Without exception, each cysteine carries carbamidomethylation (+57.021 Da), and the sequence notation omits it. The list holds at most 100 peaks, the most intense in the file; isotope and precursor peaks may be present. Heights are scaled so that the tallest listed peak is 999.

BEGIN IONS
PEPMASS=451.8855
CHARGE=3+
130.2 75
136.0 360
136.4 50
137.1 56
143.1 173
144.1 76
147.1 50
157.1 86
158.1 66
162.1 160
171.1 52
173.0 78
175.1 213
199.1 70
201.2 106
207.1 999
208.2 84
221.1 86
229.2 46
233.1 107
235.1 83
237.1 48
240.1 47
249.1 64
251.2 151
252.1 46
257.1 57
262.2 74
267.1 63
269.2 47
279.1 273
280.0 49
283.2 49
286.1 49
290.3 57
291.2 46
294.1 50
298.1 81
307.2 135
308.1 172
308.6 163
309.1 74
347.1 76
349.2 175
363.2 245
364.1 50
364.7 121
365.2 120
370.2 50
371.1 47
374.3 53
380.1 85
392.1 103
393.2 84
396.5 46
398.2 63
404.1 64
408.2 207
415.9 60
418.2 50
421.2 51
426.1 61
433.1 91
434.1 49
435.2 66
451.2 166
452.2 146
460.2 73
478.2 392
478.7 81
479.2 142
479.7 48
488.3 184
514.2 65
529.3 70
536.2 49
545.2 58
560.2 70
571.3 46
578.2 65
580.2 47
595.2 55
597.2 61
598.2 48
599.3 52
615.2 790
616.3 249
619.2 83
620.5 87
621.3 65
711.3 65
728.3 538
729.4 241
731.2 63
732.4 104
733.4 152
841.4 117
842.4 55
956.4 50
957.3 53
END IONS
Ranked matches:
1) SFYDILHESSR (prob. 99%)
Mods: none; Molecular formula: C60H88N16O20; Precursor mass error: -1.0 ppm; Matched intensity: 45%; Bonds covered: 9 of 10; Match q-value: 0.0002; Source protein: Amino acid permease-associated region (Tery_1903, Q114B6); Taxon: Trichodesmium erythraeum; Residues the ladder does not order: S1-F2
Marked peaks:
- imm Y, 136.0
- y1-H2O, 157.1
- y1, 175.1
- a2, 207.1
- b2, 235.1
- y2, 262.2
- y5++, 308.1
- y3, 349.2
- y6++, 364.7
- b3-H2O, 380.1
- b3, 398.2
- y7++, 421.2
- y4-H2O, 460.2
- y4, 478.2
- y8++, 478.7
- y9++, 560.2
- y5, 615.2
- y5 M+1, 616.3
- y6, 728.3
- y6 M+1, 729.4
- y7, 841.4
- y7 M+1, 842.4
- y8, 956.4

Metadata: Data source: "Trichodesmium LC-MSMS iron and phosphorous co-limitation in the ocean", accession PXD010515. The biological source of the sample is Trichodesmium erythraeum IMS101. Sample conditions: strain: IMS101. The digesting enzyme was trypsin. Measured on Orbitrap Fusion. MS2 resolution: low (0.5 m/z tolerance).